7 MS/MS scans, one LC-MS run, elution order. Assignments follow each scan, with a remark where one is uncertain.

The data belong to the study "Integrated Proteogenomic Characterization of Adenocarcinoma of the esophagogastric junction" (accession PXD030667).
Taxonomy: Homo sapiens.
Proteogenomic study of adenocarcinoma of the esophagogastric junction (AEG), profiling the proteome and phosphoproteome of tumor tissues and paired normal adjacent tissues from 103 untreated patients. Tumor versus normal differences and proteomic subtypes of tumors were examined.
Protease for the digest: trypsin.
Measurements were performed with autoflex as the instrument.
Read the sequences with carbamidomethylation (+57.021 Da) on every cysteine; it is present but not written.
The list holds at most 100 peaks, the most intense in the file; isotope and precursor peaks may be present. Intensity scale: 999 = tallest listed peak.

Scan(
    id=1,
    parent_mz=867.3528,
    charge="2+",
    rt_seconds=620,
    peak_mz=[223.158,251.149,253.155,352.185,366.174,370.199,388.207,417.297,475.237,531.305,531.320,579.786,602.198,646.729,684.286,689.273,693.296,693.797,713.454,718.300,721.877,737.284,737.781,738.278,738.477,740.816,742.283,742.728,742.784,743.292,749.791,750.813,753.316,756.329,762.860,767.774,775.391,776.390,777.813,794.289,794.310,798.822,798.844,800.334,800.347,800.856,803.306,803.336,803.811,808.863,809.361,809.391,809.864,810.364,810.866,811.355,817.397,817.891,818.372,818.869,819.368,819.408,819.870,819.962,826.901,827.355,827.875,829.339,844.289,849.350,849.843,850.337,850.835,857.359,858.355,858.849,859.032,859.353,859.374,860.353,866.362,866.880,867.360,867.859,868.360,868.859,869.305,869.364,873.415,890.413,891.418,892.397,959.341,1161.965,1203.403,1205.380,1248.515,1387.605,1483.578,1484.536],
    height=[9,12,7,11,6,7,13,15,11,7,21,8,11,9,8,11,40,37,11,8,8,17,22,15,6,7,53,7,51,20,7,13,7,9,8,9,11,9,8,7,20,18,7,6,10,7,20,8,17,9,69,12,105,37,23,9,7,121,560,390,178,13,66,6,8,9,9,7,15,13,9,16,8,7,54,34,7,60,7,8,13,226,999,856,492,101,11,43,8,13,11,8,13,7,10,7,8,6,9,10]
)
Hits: {"HLHSSS[Phospho]DDEDDRLK": "more likely than not", "HLHSS[Phospho]SDDEDDRLK": "less likely"}
Source protein: Serine/threonine-protein phosphatase 6 regulatory subunit 1 (PPP6R1, Q9UPN7)
Location: 526-539
Ion assignments for the first candidate: 223.16 -> a(2), 251.15 -> b(2), 370.20 -> b(3)-H2O, 388.21 -> b(3), 475.24 -> b(4), 531.32 -> y(4), 602.20 -> b(10)^2+, 693.30 -> y(12)-H3PO4^2+, 693.80 -> y(12)-H3PO4^2+ isotope, 742.28 -> y(12)^2+, 742.78 -> y(12)^2+ isotope, 743.29 -> y(12)^2+ 2nd isotope, 775.39 -> y(6), 776.39 -> y(6) isotope, 794.31 -> b(13)^2+, 798.82 -> y(13)^2+, 818.37 -> parent-H3PO4^2+, 818.87 -> parent-H3PO4^2+ isotope, 819.37 -> parent-H3PO4^2+ 2nd isotope, 819.87 -> parent-H3PO4^2+ 3rd isotope, 844.29 -> b(7), 858.36 -> parent-H2O^2+, 858.85 -> parent-H2O^2+ isotope, 859.35 -> parent-H2O^2+ 2nd isotope, 867.36 -> parent^2+, 867.86 -> parent^2+ isotope, 868.36 -> parent^2+ 2nd isotope, 868.86 -> parent^2+ 3rd isotope, 890.41 -> y(7), 891.42 -> y(7) isotope, 959.34 -> b(8), 1203.40 -> b(10), 1248.52 -> y(11)-H3PO4, 1483.58 -> y(12)

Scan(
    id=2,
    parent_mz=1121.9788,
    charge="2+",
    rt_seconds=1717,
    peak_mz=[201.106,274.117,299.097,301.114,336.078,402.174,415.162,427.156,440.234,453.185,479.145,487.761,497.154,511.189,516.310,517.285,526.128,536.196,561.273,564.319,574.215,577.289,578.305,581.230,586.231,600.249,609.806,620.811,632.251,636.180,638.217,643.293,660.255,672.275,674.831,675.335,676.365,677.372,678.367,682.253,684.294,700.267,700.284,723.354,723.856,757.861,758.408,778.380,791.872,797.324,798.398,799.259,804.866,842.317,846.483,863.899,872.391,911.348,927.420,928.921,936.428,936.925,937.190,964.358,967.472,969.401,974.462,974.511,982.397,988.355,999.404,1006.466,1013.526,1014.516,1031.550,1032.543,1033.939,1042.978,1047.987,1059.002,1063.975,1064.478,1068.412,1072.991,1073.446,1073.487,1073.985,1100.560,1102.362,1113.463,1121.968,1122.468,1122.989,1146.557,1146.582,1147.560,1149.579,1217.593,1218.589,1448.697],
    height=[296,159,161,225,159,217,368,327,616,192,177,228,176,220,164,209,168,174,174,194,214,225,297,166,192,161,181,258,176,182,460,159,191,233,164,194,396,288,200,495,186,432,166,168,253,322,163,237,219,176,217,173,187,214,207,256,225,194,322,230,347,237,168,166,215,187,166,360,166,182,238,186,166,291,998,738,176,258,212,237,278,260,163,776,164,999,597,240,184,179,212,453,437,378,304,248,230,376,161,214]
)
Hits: {"SWQGDGS[Phospho]PMAN[Deamidated]GAGAVVHHQR": "highly likely"}
Chemical formula: C90H136N31O33PS
Precursor error: +2.5 ppm
Explained intensity: 43%
Source protein: Epsin-3 (EPN3, Q9H201)
Location: 258-278
Ion assignments: 274.12 -> b(2), 301.11 -> internal QGD, 402.17 -> b(3), 415.16 -> internal PMAN[Deamidated], 440.23 -> y(3), 574.22 -> b(5), 577.29 -> y(4), 674.83 -> y(13)^2+, 675.34 -> y(13)^2+ isotope, 676.37 -> y(5), 677.37 -> y(5) isotope, 700.27 -> b(7)-H3PO4, 723.35 -> y(14)^2+, 723.86 -> y(14)^2+ isotope, 757.86 -> y(15)-H3PO4^2+, 758.41 -> y(6)-NH3, 797.32 -> b(8)-H3PO4, 846.48 -> y(7), 872.39 -> y(18)-H3PO4^2+, 936.43 -> y(19)-H3PO4^2+, 936.93 -> y(19)-H3PO4^2+ isotope, 974.51 -> y(9), 999.40 -> b(10)-H3PO4, 1014.52 -> y(10)-NH3, 1031.55 -> y(10), 1072.99 -> parent-H3PO4^2+, 1073.49 -> parent-H3PO4^2+ isotope, 1073.99 -> parent-H3PO4^2+ 2nd isotope, 1113.46 -> parent-NH3^2+, 1121.97 -> parent^2+, 1122.47 -> parent^2+ isotope, 1146.58 -> y(11), 1217.59 -> y(12), 1218.59 -> y(12) isotope

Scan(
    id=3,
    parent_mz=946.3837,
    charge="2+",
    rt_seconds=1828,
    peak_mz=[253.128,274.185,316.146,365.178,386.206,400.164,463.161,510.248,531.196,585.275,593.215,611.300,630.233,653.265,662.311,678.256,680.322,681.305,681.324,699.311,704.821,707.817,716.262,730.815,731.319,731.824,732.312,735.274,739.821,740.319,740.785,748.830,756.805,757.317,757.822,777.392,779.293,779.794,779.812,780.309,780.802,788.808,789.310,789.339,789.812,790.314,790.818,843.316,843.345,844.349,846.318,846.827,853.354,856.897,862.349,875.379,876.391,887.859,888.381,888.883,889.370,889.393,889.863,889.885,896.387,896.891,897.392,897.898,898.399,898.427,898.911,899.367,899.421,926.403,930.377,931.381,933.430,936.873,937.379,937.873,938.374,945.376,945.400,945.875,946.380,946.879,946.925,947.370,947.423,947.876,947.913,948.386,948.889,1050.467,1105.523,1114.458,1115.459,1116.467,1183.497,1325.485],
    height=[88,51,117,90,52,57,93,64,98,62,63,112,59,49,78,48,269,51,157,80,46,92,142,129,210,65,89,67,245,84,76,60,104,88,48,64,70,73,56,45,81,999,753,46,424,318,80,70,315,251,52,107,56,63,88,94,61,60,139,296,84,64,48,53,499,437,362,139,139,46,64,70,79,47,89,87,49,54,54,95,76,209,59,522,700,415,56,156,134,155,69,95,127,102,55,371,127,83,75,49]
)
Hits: {"LSDPPTS[Phospho]PSSPSQMM[Oxidation]PH": "highly likely"}
Chemical formula: C75H119N20O31PS2
Precursor error: -0.0 ppm
Explained intensity: 48%
Source protein: Myotubularin (MTM1, Q13496)
Location: 582-598
Specificity: one end was not made by the enzyme
Ion assignments: 253.13 -> y(2), 316.15 -> b(3), 400.16 -> y(3), 510.25 -> b(5), 531.20 -> y(4), 611.30 -> b(6), 680.32 -> b(7)-H3PO4, 681.32 -> b(7)-H3PO4 isotope, 739.82 -> y(14)-H3PO4^2+, 740.32 -> y(14)-H3PO4^2+ isotope, 756.81 -> y(14)-CH4SO^2+, 779.81 -> y(14)-H2O^2+, 780.31 -> y(14)-H2O^2+ isotope, 788.81 -> y(14)^2+, 789.31 -> y(14)^2+ isotope, 789.81 -> y(14)^2+ 2nd isotope, 790.31 -> y(14)^2+ 3rd isotope, 843.35 -> y(7), 844.35 -> y(7) isotope, 846.32 -> y(15)^2+, 930.38 -> y(8), 931.38 -> y(8) isotope, 937.87 -> parent-NH3^2+, 938.37 -> parent-NH3^2+ isotope, 946.38 -> parent^2+, 946.88 -> parent^2+ isotope, 1050.47 -> y(10)-CH4SO, 1114.46 -> y(10), 1115.46 -> y(10) isotope, 1116.47 -> y(10) 2nd isotope, 1183.50 -> y(11)-H3PO4

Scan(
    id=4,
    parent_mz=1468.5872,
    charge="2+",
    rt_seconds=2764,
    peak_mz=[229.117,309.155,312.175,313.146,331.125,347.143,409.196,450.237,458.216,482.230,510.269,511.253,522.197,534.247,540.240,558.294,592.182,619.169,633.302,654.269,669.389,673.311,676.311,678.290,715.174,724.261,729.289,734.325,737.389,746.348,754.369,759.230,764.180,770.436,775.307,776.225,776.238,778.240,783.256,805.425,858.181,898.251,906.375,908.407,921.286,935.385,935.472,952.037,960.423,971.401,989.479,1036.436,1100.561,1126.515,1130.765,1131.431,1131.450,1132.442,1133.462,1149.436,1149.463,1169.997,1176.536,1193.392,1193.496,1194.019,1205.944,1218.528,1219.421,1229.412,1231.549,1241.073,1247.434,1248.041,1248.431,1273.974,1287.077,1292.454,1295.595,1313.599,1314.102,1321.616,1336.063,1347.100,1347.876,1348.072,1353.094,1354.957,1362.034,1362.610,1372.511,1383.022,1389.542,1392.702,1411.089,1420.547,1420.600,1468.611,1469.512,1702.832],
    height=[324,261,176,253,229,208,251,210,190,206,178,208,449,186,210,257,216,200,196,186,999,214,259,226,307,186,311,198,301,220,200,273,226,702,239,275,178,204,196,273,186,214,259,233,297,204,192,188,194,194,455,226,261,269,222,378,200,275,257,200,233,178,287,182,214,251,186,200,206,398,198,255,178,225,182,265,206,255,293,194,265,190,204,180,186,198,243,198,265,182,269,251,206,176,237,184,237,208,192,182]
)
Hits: {"T[Phospho]ASIS[Phospho]SSPSEGTPTVGS[Phospho]YGCTPQSLPK": "less likely", "T[Phospho]ASIS[Phospho]SS[Phospho]PSEGTPTVGSYGCTPQSLPK": "less likely", "T[Phospho]ASIS[Phospho]SSPSEGT[Phospho]PTVGSYGCTPQSLPK": "less likely"}
Ion assignments for the first candidate: 522.20 -> b(5)-H3PO4, 669.39 -> y(6), 770.44 -> y(7), 776.23 -> b(7)-H2O, 971.40 -> y(18)-NH3^2+, 1193.50 -> y(23)-H3PO4^2+, 1247.43 -> b(12)-H2O, 1248.43 -> b(12)-H2O isotope

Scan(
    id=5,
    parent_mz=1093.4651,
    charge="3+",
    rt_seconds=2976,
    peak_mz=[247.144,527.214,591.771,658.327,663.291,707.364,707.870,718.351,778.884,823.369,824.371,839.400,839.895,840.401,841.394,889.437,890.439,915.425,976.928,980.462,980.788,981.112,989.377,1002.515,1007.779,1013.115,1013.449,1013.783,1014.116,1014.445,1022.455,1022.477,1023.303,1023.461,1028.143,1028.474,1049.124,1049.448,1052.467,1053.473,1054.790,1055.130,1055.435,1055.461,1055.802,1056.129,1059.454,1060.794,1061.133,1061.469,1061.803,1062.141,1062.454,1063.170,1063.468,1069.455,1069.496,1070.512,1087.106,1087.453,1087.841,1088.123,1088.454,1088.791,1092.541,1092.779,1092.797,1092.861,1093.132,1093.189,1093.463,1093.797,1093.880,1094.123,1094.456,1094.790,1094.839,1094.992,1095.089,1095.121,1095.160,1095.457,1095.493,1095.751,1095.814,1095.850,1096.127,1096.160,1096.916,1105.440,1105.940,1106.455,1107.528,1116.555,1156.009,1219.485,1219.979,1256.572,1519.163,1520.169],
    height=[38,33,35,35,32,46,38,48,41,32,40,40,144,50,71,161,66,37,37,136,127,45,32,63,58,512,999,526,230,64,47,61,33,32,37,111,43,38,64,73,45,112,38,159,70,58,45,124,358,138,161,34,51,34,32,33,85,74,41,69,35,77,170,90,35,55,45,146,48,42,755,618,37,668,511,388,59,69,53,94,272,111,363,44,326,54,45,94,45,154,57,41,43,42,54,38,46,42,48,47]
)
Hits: {"QEKPSSPSPMPSS[Phospho]T[Phospho]PS[Phospho]PSLNLGNTEEAIR": "about even", "QEKPSSPSPMPS[Phospho]ST[Phospho]PS[Phospho]PSLNLGNTEEAIR": "less likely", "QEKPSSPSPMPS[Phospho]S[Phospho]TPS[Phospho]PSLNLGNTEEAIR": "less likely"}
Source protein: Caveolae-associated protein 2 (CAVIN2, O95810)
Location: 20-48
Ion assignments for the first candidate: 707.36 -> y(13)^2+, 707.87 -> y(13)^2+ isotope, 824.37 -> b(8)-NH3, 839.40 -> y(15)^2+, 841.39 -> b(8), 889.44 -> y(8), 890.44 -> y(8) isotope, 1002.52 -> y(9), 1052.47 -> b(10)-NH3, 1053.47 -> b(10)-NH3 isotope, 1060.79 -> parent-H3PO4^3+, 1061.13 -> parent-H3PO4^3+ isotope, 1061.47 -> parent-H3PO4^3+ 2nd isotope, 1061.80 -> parent-H3PO4^3+ 3rd isotope, 1069.50 -> b(10), 1093.46 -> parent^3+, 1093.80 -> parent^3+ isotope, 1094.12 -> parent^3+ 2nd isotope, 1094.46 -> parent^3+ 3rd isotope, 1096.92 -> y(19)-NH3^2+, 1105.44 -> y(19)^2+, 1105.94 -> y(19)^2+ isotope, 1116.56 -> y(10), 1219.49 -> y(21)^2+, 1219.98 -> y(21)^2+ isotope

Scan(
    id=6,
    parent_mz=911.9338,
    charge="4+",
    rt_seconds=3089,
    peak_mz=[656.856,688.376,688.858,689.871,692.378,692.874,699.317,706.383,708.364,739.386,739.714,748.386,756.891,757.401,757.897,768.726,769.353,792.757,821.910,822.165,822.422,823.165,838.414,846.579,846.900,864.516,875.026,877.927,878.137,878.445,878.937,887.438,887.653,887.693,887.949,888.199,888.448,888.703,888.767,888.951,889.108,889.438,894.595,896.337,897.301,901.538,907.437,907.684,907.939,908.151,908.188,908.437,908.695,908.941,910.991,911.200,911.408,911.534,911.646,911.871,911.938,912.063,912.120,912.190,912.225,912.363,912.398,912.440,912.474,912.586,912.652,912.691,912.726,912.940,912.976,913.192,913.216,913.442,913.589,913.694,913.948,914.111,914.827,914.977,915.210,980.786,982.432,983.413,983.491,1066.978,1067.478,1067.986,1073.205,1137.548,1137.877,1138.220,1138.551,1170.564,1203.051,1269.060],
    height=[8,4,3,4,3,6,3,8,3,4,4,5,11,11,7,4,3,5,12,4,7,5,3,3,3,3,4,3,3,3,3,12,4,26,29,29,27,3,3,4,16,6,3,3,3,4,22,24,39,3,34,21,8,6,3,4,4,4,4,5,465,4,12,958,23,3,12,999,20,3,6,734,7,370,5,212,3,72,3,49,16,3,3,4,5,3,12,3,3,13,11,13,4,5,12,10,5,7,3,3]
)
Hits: {"HPELTKPPPLMAAEPTAPLSHSASSDPADRLS[Phospho]PF": "more likely than not"}
Ion assignments: 656.86 -> b(12)^2+, 688.38 -> b(6)-H2O, 692.38 -> b(13)^2+, 699.32 -> y(5), 706.38 -> b(6), 739.39 -> b(21)^3+, 739.71 -> b(21)^3+ isotope, 748.39 -> b(14)-NH3^2+, 756.89 -> b(14)^2+, 887.44 -> parent-H3PO4^4+, 887.69 -> parent-H3PO4^4+ isotope, 887.95 -> parent-H3PO4^4+ 2nd isotope, 888.20 -> parent-H3PO4^4+ 3rd isotope, 907.44 -> parent-H2O^4+, 907.68 -> parent-NH3^4+, 907.94 -> parent-NH3^4+ isotope, 908.19 -> parent-NH3^4+ 2nd isotope, 908.44 -> parent-NH3^4+ 3rd isotope, 911.94 -> parent^4+, 912.19 -> parent^4+ isotope, 982.43 -> y(8), 1066.98 -> y(20)^2+, 1067.48 -> y(20)^2+ isotope, 1067.99 -> y(20)^2+ 2nd isotope, 1137.55 -> y(32)^3+, 1137.88 -> y(32)^3+ isotope, 1138.22 -> y(32)^3+ 2nd isotope, 1138.55 -> y(32)^3+ 3rd isotope

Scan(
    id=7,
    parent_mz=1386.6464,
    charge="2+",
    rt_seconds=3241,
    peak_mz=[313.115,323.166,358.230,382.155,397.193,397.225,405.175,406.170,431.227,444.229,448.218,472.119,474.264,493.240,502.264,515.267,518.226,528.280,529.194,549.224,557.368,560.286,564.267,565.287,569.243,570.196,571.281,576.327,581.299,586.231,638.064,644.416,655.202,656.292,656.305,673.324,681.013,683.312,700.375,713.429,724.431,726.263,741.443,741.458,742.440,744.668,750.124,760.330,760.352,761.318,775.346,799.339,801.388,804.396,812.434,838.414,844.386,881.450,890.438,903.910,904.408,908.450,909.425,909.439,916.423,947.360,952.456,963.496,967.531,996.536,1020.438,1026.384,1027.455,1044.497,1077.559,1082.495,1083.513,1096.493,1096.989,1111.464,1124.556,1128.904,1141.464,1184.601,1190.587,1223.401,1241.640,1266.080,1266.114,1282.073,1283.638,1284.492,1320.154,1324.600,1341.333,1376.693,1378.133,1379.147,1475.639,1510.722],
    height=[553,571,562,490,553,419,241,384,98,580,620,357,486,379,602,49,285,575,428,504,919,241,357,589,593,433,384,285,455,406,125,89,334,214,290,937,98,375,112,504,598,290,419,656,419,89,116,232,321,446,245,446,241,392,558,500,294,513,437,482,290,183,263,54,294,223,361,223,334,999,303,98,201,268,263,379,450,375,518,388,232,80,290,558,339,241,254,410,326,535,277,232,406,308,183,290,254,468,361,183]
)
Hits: {"QNPGLAYGN[Deamidated]PYSGIQESSS[Phospho]PSPLSIK": "about even", "QNPGLAYGNPYSGIQESSS[Phospho]PSPLSIK isolated at M+1": "less likely", "Q[Deamidated]NPGLAYGNPYSGIQESSS[Phospho]PSPLSIK": "less likely"}
Ion assignments for the first candidate: 493.24 -> b(5)-NH3, 557.37 -> y(5), 564.27 -> b(6)-NH3, 581.30 -> b(6), 724.43 -> y(7)-NH3, 741.46 -> y(7), 801.39 -> b(8), 890.44 -> y(8)-H2O, 908.45 -> y(8), 916.42 -> b(9), 1082.50 -> y(10), 1096.49 -> y(20)^2+, 1096.99 -> y(20)^2+ isotope, 1241.64 -> y(12)-H3PO4, 1378.13 -> parent-NH3^2+